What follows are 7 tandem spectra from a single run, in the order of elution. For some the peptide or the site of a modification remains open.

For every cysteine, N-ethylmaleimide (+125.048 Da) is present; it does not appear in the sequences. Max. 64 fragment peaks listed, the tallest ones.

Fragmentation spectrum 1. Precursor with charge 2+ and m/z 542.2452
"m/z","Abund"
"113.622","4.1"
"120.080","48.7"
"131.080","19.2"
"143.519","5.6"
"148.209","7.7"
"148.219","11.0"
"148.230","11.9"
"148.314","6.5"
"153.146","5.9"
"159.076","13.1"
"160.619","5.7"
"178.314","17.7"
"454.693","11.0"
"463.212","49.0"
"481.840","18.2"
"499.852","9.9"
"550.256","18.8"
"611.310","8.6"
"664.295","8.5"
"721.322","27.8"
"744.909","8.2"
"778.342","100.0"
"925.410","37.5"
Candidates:
  SAFGGNSSSGGR (prob. 0.85)
  something else (prob. 0.15)
Modifications: none
Intensity explained: 73%
Bond coverage: 5 of 11
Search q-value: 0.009
Residues whose order the peaks leave open: S1-A2, S7-R12
Annotated peaks:
550.256 y6+
664.295 y7+
721.322 y8+
778.342 y9+
925.410 y10+
463.212 y10++
159.076 b2+
454.693 y10-NH3++
131.080 a2+
120.080 Imm-F

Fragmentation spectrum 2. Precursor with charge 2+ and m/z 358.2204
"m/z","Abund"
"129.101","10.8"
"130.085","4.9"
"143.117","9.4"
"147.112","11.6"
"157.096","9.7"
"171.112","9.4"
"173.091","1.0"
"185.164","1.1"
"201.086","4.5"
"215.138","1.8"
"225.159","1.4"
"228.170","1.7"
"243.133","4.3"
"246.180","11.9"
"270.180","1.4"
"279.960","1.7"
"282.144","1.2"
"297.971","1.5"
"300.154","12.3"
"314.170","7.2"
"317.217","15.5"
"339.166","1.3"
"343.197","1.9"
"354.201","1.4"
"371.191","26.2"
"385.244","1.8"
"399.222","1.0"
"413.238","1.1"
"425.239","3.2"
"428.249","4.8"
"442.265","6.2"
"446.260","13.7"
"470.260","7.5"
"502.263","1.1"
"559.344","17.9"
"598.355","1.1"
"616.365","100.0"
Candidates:
  VGLEAVK (prob. 0.95)
Modifications: none
Intensity explained: 95%
Bond coverage: 6 of 6
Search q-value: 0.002
Residues whose order the peaks leave open: none
Annotated peaks:
147.112 y1+
246.180 y2+
317.217 y3+
446.260 y4+
559.344 y5+
616.365 y6+
157.096 b2+
270.180 b3+
399.222 b4+
470.260 b5+
130.085 y1-NH3+
228.170 y2-H2O+
428.249 y4-H2O+
598.355 y6-H2O+
129.101 a2+
442.265 a5+
143.117 int. GL-CO
171.112 int. GL
173.091 int. EA-CO
201.086 int. EA
215.138 int. LE-CO
243.133 int. LE
282.144 int. GLE-H2O
300.154 int. GLE
314.170 int. LEA
371.191 int. GLEA
413.238 int. LEAV

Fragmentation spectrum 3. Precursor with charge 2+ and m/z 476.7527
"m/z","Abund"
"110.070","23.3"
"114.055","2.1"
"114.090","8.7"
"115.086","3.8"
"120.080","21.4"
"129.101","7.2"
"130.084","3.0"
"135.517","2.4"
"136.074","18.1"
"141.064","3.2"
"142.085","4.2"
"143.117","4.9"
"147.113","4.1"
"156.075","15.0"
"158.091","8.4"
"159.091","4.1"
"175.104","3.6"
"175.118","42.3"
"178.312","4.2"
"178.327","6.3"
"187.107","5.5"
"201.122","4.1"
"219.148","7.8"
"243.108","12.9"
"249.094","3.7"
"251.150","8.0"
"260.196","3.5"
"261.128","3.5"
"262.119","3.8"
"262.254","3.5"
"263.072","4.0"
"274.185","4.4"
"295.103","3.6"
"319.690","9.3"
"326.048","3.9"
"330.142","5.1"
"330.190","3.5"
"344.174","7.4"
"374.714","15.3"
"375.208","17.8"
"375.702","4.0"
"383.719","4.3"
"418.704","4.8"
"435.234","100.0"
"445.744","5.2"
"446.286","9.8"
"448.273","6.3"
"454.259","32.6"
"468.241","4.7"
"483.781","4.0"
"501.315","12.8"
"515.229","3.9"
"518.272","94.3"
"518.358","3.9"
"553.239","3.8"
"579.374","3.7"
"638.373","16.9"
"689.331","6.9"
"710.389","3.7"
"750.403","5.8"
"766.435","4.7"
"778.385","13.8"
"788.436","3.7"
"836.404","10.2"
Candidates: unidentified

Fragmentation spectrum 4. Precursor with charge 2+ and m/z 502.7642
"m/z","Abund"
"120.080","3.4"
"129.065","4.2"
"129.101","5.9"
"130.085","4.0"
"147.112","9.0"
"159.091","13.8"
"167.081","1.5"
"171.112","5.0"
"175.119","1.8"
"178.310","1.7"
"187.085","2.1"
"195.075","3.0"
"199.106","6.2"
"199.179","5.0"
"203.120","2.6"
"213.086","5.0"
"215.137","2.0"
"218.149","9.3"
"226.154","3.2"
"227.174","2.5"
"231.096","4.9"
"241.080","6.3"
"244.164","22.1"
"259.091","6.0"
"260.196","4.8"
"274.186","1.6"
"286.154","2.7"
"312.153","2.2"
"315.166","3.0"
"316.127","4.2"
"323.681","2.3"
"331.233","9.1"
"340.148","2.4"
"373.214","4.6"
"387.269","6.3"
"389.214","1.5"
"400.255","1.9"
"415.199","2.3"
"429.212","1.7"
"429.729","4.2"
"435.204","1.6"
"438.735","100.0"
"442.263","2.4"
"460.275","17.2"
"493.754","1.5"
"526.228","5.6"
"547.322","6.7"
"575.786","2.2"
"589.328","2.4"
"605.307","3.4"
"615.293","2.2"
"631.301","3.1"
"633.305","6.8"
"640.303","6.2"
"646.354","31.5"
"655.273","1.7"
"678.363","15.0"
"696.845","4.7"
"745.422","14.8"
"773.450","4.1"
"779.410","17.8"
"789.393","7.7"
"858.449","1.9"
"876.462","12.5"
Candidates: no reliable match

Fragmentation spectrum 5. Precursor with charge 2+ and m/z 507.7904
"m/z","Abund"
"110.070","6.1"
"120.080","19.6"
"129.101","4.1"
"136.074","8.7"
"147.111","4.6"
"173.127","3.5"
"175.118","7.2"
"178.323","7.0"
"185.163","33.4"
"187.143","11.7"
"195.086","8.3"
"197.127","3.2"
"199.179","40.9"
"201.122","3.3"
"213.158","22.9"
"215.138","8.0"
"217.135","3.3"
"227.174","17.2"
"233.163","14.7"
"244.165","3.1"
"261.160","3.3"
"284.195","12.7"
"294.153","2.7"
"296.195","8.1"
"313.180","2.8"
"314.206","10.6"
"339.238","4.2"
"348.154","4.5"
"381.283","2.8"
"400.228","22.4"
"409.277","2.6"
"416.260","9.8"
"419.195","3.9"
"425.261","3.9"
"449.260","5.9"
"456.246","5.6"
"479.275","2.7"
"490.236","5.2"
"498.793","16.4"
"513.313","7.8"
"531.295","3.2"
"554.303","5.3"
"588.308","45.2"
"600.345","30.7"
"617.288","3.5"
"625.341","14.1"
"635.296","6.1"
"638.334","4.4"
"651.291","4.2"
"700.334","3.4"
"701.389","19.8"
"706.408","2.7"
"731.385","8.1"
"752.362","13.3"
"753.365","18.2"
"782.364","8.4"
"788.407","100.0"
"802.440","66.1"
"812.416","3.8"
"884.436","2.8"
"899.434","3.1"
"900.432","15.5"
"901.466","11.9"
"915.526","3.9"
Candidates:
  LLGMSLPAGR (prob. 0.90)
Modifications: none
Intensity explained: 34%
Bond coverage: 6 of 9
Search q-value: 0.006
Residues whose order the peaks leave open: P7-G9
Annotated peaks:
175.118 y1+
400.228 y4+
513.313 y5+
600.345 y6+
731.385 y7+
788.407 y8+
227.174 b2+
284.195 b3+
199.179 a2+
498.793 precursor-H2O++

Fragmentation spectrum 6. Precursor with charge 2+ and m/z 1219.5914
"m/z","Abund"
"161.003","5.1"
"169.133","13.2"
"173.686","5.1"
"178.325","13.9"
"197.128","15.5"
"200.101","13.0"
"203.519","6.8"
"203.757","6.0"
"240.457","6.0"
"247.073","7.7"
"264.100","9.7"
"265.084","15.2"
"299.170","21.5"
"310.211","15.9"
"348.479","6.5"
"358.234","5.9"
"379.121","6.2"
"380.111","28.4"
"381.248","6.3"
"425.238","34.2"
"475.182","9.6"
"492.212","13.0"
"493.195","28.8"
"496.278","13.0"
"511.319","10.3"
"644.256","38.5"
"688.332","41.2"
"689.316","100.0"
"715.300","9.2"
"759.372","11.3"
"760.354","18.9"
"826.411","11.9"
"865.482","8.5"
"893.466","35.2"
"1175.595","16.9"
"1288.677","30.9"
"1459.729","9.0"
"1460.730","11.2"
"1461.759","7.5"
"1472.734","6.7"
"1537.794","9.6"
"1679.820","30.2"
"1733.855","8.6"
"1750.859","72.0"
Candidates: unassigned

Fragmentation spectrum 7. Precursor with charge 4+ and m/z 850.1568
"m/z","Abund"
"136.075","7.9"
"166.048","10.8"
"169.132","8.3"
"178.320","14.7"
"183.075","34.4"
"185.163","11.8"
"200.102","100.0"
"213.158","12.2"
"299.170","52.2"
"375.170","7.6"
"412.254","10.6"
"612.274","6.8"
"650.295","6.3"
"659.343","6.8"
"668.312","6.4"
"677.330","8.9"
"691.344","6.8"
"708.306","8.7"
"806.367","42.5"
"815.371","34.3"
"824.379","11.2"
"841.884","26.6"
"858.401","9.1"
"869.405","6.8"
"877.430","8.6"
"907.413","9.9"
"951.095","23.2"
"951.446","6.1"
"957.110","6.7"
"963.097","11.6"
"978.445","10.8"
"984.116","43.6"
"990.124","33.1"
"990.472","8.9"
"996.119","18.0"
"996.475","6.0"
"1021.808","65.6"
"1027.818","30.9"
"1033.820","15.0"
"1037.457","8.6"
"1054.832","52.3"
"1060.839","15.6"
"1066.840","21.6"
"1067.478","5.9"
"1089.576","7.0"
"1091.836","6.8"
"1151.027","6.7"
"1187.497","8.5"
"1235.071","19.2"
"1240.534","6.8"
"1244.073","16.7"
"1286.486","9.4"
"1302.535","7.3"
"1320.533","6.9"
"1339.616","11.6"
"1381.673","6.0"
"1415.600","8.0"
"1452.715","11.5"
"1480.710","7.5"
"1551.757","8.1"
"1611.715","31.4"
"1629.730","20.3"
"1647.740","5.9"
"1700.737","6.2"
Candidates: no peptide assigned

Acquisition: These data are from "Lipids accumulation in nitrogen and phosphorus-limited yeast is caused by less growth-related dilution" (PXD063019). The study covers Yarrowia lipolytica and Rhodotorula toruloides. Sample details: strain: IFO0880; material: cells; method: label-free data-dependent acquisition, Orbitrap Fusion Lumos. Digestion of the proteins employed trypsin. Fragmentation mode: HCD.